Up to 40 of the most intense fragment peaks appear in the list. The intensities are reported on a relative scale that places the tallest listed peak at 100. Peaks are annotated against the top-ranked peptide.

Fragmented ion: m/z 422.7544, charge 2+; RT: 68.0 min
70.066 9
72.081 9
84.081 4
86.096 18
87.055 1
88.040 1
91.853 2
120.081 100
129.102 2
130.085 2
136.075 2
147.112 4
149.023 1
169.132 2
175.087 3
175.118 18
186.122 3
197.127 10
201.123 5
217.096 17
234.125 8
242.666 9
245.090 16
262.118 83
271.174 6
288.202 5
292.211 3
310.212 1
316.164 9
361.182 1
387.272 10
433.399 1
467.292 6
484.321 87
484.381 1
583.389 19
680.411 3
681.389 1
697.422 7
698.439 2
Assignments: 175.118: y1 +R, 288.202: y2 +I, 387.272: y3 +V, 484.321: y4 +P, 242.666: y4^2+, 583.389: y5 +V, 697.422: y6 +N, 262.118: b2 +FN, 361.182: b3 +V, 271.174: y2-17, 467.292: y4-17, 680.411: y6-17, 245.090: b2-17, 234.125: a2, 169.132: VP-28 internal, 197.127: VP internal, 310.212: PVI internal, 70.066: imm. P, 72.081: imm. V, 86.096: imm. L/I, 87.055: imm. N, 120.081: imm. F
Sequences that fit:
1. FNVPVIR - 99%
Intensity explained: 87% | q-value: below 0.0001 | Species: Saccharomyces cerevisiae | Residues the ladder does not order: none

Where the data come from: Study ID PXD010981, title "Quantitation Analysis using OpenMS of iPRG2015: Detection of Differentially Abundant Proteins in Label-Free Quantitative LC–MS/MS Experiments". Source species: Saccharomyces cerevisiae. Proteins were cut into peptides with trypsin. Acquisition: HCD on Q Exactive.